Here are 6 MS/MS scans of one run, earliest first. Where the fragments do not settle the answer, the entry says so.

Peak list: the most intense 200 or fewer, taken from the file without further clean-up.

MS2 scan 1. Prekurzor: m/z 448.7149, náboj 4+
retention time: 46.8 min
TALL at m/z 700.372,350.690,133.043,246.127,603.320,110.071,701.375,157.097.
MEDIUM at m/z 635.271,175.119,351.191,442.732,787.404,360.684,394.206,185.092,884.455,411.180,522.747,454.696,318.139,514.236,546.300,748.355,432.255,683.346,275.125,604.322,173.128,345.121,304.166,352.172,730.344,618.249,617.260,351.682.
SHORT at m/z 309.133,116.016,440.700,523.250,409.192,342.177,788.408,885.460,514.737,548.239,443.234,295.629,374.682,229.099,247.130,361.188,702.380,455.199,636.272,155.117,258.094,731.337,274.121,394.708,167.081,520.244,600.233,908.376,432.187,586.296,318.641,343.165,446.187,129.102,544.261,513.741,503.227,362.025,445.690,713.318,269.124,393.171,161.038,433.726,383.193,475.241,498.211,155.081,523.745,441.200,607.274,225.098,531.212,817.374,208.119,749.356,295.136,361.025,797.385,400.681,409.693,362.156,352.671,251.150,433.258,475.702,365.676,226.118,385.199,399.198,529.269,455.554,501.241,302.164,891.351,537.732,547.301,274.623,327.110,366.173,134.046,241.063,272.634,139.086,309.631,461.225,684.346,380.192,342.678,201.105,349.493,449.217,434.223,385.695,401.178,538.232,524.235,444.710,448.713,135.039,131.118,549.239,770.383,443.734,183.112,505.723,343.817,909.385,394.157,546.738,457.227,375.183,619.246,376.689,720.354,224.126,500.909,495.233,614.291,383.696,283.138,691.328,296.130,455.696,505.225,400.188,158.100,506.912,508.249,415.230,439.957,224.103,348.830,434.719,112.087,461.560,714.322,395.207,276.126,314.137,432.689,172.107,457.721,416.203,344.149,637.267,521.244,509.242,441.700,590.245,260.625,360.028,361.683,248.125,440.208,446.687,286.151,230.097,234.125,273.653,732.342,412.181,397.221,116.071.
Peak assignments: 175.119 is y1 +R; 432.255 is y3 +KE; 546.300 is y4 +N; 273.653 is y4²⁺; 603.320 is y5 +G; 302.164 is y5²⁺; 700.372 is y6 +P; 350.690 is y6²⁺; 787.404 is y7 +S; 394.206 is y7²⁺; 884.455 is y8 +P; 442.732 is y8²⁺; 522.747 is y9²⁺ +C[+57.0215]; 348.830 is y9³⁺; 691.328 is y12²⁺ +HSI; 461.225 is y12³⁺; 506.912 is y13³⁺ +H; 274.121 is b2 +C[+57.0215]L; 411.180 is b3 +H; 548.239 is b4 +H; 635.271 is b5 +S; 318.139 is b5²⁺; 748.355 is b6 +I; 374.682 is b6²⁺; 908.376 is b7 +C[+57.0215]; 454.696 is b7²⁺; 503.227 is b8²⁺ +P; 546.738 is b9²⁺ +S; 286.151 is y2-H2O; 415.230 is y3-NH3; 208.119 is y3-NH3²⁺; 529.269 is y4-NH3; 586.296 is y5-NH3; 683.346 is y6-NH3; 342.177 is y6-NH3²⁺; 770.383 is y7-NH3; 385.199 is y7-H2O²⁺; 385.695 is y7-NH3²⁺; 433.726 is y8-H2O²⁺; 513.741 is y9-H2O²⁺; 514.236 is y9-NH3²⁺; 614.291 is y11-NH3²⁺; 393.171 is b3-H2O; 617.260 is b5-H2O; 309.133 is b5-H2O²⁺; 730.344 is b6-H2O; 365.676 is b6-H2O²⁺; 445.690 is b7-H2O²⁺; 537.732 is b9-H2O²⁺; 133.043 is a1; 246.127 is a2; 520.244 is a4; 607.274 is a5; 448.713 is prec⁴⁺; 155.081 is internal PG; 157.097 is internal PS-CO; 167.081 is internal PS-H2O; 185.092 is internal PS; 225.098 is internal HS; 247.130 is internal HH-CO; 251.150 is internal LH; 269.124 is internal PGN; 275.125 is internal HH; 327.110 is internal C[+57.0215]PS-H2O; 344.149 is internal HHS-H2O; 345.121 is internal C[+57.0215]PS; 362.156 is internal HHS; 397.221 is internal PGNK; 475.241 is internal LHHS; 498.211 is internal HSIC[+57.0215]; 110.071 is immonium H; 112.087 is immonium R-NH3; 134.046 is a1 isotope; 158.100 is internal PS-CO isotope; 276.126 is internal HH isotope; 318.641 is b5²⁺ isotope; 342.678 is y6-NH3²⁺ isotope; 351.191 is y6²⁺ isotope; 375.183 is b6²⁺ isotope; 394.708 is y7²⁺ isotope; 395.207 is y7²⁺ 2nd isotope; 412.181 is b3 isotope; 433.258 is y3 isotope; 443.234 is y8²⁺ isotope; 443.734 is y8²⁺ 2nd isotope; 455.199 is b7²⁺ isotope; 455.696 is b7²⁺ 2nd isotope; 461.560 is y12³⁺ isotope; 514.737 is y9-NH3²⁺ isotope; 521.244 is a4 isotope; 523.250 is y9²⁺ isotope; 538.232 is b9-H2O²⁺ isotope; 547.301 is y4 isotope; 549.239 is b4 isotope; 604.322 is y5 isotope; 636.272 is b5 isotope; 684.346 is y6-NH3 isotope; 701.375 is y6 isotope; 702.380 is y6 2nd isotope; 749.356 is b6 isotope; 788.408 is y7 isotope; 885.460 is y8 isotope; 909.385 is b7 isotope
Best candidate: C[+57.0215]LHHSIC[+57.0215]PSPGNKER
Estimated confidence: 99%

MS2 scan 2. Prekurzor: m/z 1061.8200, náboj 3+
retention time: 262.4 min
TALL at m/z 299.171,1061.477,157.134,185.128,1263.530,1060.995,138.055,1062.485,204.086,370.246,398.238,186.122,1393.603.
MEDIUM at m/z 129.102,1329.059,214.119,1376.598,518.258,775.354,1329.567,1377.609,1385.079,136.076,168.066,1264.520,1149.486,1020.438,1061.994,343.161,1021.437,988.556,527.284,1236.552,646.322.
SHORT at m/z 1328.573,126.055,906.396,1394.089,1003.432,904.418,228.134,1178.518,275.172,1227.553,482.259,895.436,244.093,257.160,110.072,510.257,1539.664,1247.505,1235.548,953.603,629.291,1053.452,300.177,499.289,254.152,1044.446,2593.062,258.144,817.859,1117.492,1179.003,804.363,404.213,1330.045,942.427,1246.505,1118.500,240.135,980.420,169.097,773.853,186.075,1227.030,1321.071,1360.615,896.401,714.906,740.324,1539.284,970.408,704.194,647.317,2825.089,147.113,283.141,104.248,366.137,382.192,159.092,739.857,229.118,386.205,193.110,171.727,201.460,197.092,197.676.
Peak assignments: 147.113 is y1 +K; 275.172 is y2 +Q; 404.213 is y3 +E; 518.258 is y4 +N; 646.322 is y5 +Q; 775.354 is y6 +E; 906.396 is y7 +M; 1020.438 is y8 +N; 1149.486 is y9 +E; 1263.530 is y10 +N; 1376.598 is y11 +I; 1539.664 is y12 +Y; 942.427 is y15²⁺ +KTN[+0.9840]; 1178.518 is y19²⁺; 1329.059 is y21²⁺ +WD; 1393.603 is y22²⁺ +E; 185.128 is b2 +AL; 299.171 is b3 +N; 398.238 is b4 +V; 527.284 is b5 +E; 1044.446 is b9; 904.418 is b15²⁺; 129.102 is y1-H2O; 257.160 is y2-H2O; 258.144 is y2-NH3; 386.205 is y3-H2O; 629.291 is y5-NH3; 1003.432 is y8-NH3; 1246.505 is y10-NH3; 1227.030 is y20-H2O²⁺; 1385.079 is y22-NH3²⁺; 510.257 is b5-NH3; 157.134 is a2; 370.246 is a4; 499.289 is a5; 186.122 is internal NV-CO; 214.119 is internal NV; 228.134 is internal LN; 229.118 is internal VE; 244.093 is internal DQ; 343.161 is internal NVE; 136.076 is immonium Y; 159.092 is immonium W; 300.177 is b3 isotope; 1021.437 is y8 isotope; 1247.505 is y10-NH3 isotope; 1329.567 is y21²⁺ isotope; 1377.609 is y11 isotope
Best candidate: ALNVEWDTDQQKTN[+0.9840]YINENMEQNEQK
Estimated confidence: 40%
Close rivals: ALNVEWDTDQQKTNYINENMEQNEQK via the M+1 peak, 35%; ALNVEWDTDQQ[+0.9840]KTNYINENMEQNEQK, 5%; ALNVEWDTDQ[+0.9840]QKTNYINENMEQNEQK, 5%

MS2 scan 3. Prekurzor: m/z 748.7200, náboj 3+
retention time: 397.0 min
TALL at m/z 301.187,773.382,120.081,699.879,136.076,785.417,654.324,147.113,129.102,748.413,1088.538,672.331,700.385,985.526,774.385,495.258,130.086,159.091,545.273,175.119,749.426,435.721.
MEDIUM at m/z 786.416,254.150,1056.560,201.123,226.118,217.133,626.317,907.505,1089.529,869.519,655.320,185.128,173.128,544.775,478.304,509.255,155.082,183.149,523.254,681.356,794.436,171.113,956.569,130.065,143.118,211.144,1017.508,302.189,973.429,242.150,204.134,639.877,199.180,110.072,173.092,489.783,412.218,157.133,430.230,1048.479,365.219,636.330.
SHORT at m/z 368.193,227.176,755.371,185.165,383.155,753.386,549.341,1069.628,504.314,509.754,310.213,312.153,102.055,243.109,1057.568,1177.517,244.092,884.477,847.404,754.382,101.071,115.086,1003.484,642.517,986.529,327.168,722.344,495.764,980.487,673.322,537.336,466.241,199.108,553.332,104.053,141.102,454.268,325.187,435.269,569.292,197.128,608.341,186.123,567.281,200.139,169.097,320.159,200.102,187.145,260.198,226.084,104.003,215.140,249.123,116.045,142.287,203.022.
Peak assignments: 147.113 is y1 +K; 204.134 is y2 +G; 301.187 is y3 +P; 430.230 is y4 +E; 672.331 is y6 +NQ; 785.417 is y7 +L; 884.477 is y8 +V; 985.526 is y9 +T; 1056.560 is y10 +A; 773.382 is b7; 1017.508 is b9 +PF; 1088.538 is b10 +A; 129.102 is y1-H2O; 130.086 is y1-NH3; 186.123 is y2-H2O; 412.218 is y4-H2O; 654.324 is y6-H2O; 755.371 is b7-H2O; 217.133 is a2; 242.150 is internal AVA; 312.153 is internal PVD; 626.317 is internal PVDLSN; 101.071 is immonium Q; 102.055 is immonium E; 120.081 is immonium F; 302.189 is y3 isotope; 774.385 is b7 isotope; 786.416 is y7 isotope; 986.529 is y9 isotope; 1057.568 is y10 isotope
Best candidate: FPVDLSNPFAVATVLNQEPGK via the M+1 peak
Estimated confidence: 90%

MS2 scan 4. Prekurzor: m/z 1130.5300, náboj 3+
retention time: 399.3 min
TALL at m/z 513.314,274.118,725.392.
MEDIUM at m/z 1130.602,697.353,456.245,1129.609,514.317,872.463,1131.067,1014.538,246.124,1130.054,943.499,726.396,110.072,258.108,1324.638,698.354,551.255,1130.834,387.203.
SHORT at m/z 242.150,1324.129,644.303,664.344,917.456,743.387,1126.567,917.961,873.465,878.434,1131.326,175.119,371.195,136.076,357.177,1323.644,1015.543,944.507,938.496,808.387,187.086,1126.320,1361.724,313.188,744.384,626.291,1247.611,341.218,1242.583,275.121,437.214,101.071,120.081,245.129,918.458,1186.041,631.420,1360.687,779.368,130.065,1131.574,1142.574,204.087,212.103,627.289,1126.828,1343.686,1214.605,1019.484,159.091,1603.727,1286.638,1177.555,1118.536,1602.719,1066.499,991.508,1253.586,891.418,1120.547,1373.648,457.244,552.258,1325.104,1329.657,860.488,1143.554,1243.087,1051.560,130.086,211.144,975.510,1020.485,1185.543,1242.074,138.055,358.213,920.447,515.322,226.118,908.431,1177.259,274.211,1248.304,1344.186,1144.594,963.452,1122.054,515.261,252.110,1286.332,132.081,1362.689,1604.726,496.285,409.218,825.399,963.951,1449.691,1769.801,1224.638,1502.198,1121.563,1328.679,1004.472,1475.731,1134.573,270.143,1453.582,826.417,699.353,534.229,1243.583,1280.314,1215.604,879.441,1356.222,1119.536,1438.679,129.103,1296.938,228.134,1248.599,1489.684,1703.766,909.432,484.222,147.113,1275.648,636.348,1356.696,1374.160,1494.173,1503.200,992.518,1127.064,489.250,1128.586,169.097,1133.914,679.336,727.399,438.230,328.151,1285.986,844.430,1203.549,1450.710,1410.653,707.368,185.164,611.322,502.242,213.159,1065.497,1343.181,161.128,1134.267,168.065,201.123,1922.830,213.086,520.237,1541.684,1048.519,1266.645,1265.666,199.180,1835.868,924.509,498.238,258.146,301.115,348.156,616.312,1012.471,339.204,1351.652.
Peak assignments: 175.119 is y1 +R; 513.314 is y4 +PQL; 725.392 is y6 +PD; 872.463 is y7 +F; 943.499 is y8 +A; 1014.538 is y9 +A; 1329.657 is y11 +WQ[+0.9840]; 1489.684 is y12 +C[+57.0215]; 1603.727 is y13 +N; 1373.648 is y23²⁺; 1502.198 is y25²⁺ +QE; 274.118 is b2 +SW; 387.203 is b3 +L; 515.261 is b4 +Q; 644.303 is b5 +E; 496.285 is y4-NH3; 1004.472 is y17-H2O²⁺; 498.238 is b4-NH3; 626.291 is b5-H2O; 246.124 is a2; 616.312 is a5; 213.086 is internal PD; 226.118 is internal PQ; 242.150 is internal LQ; 245.129 is internal FP; 258.108 is internal QE; 339.204 is internal PQL; 357.177 is internal QEV; 371.195 is internal LQE; 520.237 is internal QEVY; 101.071 is immonium Q; 110.072 is immonium H; 120.081 is immonium F; 136.076 is immonium Y; 159.091 is immonium W; 275.121 is b2 isotope; 514.317 is y4 isotope; 515.322 is y4 2nd isotope; 726.396 is y6 isotope; 727.399 is y6 2nd isotope; 873.465 is y7 isotope; 944.507 is y8 isotope; 1015.543 is y9 isotope; 1374.160 is y23²⁺ isotope; 1604.726 is y13 isotope
Best candidate: SWLQEVYLTDEVSHVNC[+57.0215]WQ[+0.9840]AAFPDPQLR
Estimated confidence: 80%
Close rivals: SWLQEVYLTDEVSHVN[+0.9840]C[+57.0215]WQAAFPDPQLR, 20%

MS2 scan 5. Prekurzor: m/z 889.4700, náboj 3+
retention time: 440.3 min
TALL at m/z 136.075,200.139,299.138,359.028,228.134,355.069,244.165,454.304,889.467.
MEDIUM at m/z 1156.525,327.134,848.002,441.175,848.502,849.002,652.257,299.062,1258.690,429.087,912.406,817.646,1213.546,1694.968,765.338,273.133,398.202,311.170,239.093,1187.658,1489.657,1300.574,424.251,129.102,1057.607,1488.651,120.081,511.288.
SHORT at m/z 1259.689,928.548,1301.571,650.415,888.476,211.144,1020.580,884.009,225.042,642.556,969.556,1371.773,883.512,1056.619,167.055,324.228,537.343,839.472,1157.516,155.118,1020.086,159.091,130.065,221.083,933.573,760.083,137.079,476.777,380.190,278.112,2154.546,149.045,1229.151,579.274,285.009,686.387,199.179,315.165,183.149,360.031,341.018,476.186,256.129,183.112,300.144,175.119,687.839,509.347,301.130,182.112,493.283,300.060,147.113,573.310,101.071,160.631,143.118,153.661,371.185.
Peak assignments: 147.113 is y1 +K; 244.165 is y2 +P; 454.304 is y4 +PL; 928.548 is y8; 1056.619 is y9 +Q; 1187.658 is y10 +M; 1258.690 is y11 +A; 1371.773 is y12 +L; 686.387 is y12²⁺; 1694.968 is y15 +PLL; 848.002 is y15²⁺; 883.512 is y16²⁺ +A; 969.556 is y18²⁺ +TA; 1020.086 is y19²⁺ +T; 327.134 is b2 +YY; 441.175 is b3 +N; 129.102 is y1-H2O; 299.138 is a2; 324.228 is internal PLL; 101.071 is immonium Q; 120.081 is immonium F; 136.075 is immonium Y; 159.091 is immonium W; 137.079 is immonium Y isotope; 300.144 is a2 isotope; 848.502 is y15²⁺ isotope; 849.002 is y15²⁺ 2nd isotope; 884.009 is y16²⁺ isotope; 1020.580 is y19²⁺ isotope; 1259.689 is y11 isotope
Best candidate: YYNWTTAAPLLLAMQAFQKPLPK via the M+1 peak
Estimated confidence: 50%
Close rivals: YYN[+0.9840]WTTAAPLLLAMQAFQKPLPK, 35%

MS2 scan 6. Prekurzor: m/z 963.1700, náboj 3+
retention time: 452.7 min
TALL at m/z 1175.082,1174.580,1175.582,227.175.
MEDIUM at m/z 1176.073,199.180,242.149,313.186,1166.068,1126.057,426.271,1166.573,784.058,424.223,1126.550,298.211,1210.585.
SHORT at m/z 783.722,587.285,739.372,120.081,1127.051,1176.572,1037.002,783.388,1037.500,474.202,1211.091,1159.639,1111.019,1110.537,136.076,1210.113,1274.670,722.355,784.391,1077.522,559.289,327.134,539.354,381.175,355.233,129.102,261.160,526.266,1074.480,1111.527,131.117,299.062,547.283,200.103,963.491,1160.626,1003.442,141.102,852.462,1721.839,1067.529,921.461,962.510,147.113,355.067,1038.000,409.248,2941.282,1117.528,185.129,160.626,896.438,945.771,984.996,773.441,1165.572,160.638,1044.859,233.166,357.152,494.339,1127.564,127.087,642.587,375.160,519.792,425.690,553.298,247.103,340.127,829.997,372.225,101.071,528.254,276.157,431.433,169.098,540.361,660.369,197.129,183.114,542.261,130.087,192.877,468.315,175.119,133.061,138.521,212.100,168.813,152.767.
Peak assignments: 147.113 is y1 +K; 276.157 is y2 +E; 547.283 is y4 +RD; 660.369 is y5 +I; 773.441 is y6 +L; 1159.639 is y9 +LC[+57.0215]L; 1274.670 is y10 +D; 1721.839 is y14; 1077.522 is y18²⁺; 1126.057 is y19²⁺ +P; 1174.580 is y20²⁺ +P; 1210.113 is y21²⁺ +A; 227.175 is b2 +LL; 468.315 is b4 +LQ; 539.354 is b5 +A; 129.102 is y1-H2O; 130.087 is y1-NH3; 1117.528 is y19-NH3²⁺; 1165.572 is y20-H2O²⁺; 1166.068 is y20-NH3²⁺; 199.180 is a2; 141.102 is internal AP-CO; 169.098 is internal AP; 200.103 is internal QA; 242.149 is internal LQ; 313.186 is internal LQA; 355.233 is internal LLQ; 381.175 is internal PPGE; 426.271 is internal LLQA; 101.071 is immonium Q; 120.081 is immonium F; 540.361 is b5 isotope; 1126.550 is y19²⁺ isotope; 1127.051 is y19²⁺ 2nd isotope; 1166.573 is y20-NH3²⁺ isotope; 1175.082 is y20²⁺ isotope; 1175.582 is y20²⁺ 2nd isotope
Best candidate: LLLQAPPGEFVNAFDDLC[+57.0215]LLIRDEK via the M+1 peak
Estimated confidence: 85%
Close rivals: something unlisted, 15%

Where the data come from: This sample is of Homo sapiens origin. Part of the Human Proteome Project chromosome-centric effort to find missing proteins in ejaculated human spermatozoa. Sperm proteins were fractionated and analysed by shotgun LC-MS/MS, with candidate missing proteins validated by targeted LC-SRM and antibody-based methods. The sample: material: ejaculated spermatozoa. Cleaved with trypsin. For these spectra the fragmentation method was HCD.